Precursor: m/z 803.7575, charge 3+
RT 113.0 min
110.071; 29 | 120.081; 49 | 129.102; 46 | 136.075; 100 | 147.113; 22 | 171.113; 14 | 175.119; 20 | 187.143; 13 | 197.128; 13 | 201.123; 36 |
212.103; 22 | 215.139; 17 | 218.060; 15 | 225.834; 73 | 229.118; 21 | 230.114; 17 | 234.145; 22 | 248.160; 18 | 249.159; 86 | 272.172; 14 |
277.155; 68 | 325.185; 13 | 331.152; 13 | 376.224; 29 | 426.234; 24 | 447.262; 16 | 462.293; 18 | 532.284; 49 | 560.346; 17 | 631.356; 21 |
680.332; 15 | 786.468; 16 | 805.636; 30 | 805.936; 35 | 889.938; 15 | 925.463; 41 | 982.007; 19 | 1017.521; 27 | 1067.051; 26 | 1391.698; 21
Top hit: YLVALGC(cam)IKPLC(cam)DLLTVMDSK (very likely)
Formula: C107H181N25O31S3
Explained intensity: 59%
Bonds covered: 8 of 20
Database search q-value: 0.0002
Protein: Importin subunit alpha-6 (KPNA5, O15131)
Location: 419-439
Species: Homo sapiens
Neutral mass: 2408.251 Da
Residues the ladder does not order: Y1-L2, G6-K9, P10-L15, T16-D19
Fragment assignments:
110.071; 29 <?> | 120.081; 49 <?> | 129.102; 46 <y_1-H2O> | 136.075; 100 <immonium Y> | 147.113; 22 <y_1> | 171.113; 14 <internal VA> | 175.119; 20 <?> | 187.143; 13 <internal LT-CO> | 197.128; 13 <internal LT-H2O> | 201.123; 36 <internal TV> |
212.103; 22 <?> | 215.139; 17 <internal LT> | 218.060; 15 <internal GC(cam)> | 225.834; 73 <?> | 229.118; 21 <internal DL> | 230.114; 17 <?> | 234.145; 22 <y_2> | 248.160; 18 <?> | 249.159; 86 <a_2> | 272.172; 14 <?> |
277.155; 68 <b_2> | 325.185; 13 <?> | 331.152; 13 <?> | 376.224; 29 <b_3> | 426.234; 24 <?> | 447.262; 16 <b_4> | 462.293; 18 <?> | 532.284; 49 <?> | 560.346; 17 <b_5> | 631.356; 21 <?> |
680.332; 15 <y_6> | 786.468; 16 <?> | 805.636; 30 <?> | 805.936; 35 <?> | 889.938; 15 <?> | 925.463; 41 <y_16++> | 982.007; 19 <y_17++> | 1017.521; 27 <y_18++> | 1067.051; 26 <y_19++> | 1391.698; 21 <y_12>

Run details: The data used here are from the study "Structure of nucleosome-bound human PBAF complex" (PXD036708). Organism of origin: Homo sapiens. Structural study of the recombinant 13-subunit human PBAF chromatin remodeling complex bound to an in vitro acetylated nucleosome in the ADP-BeF3 state. Cross-linking mass spectrometry of the PBAF-nucleosome complex supported cryo-EM model building; the three runs are repeat injections of one cross-linked sample. The sample: strain: Expi293F; material: purified recombinant PBAF complex bound to acetylated nucleosome; treatment: DSS cross-linking with ADP-BeF3. Cleaved with trypsin. Mass spectrometer Q Exactive, fragmentation HCD.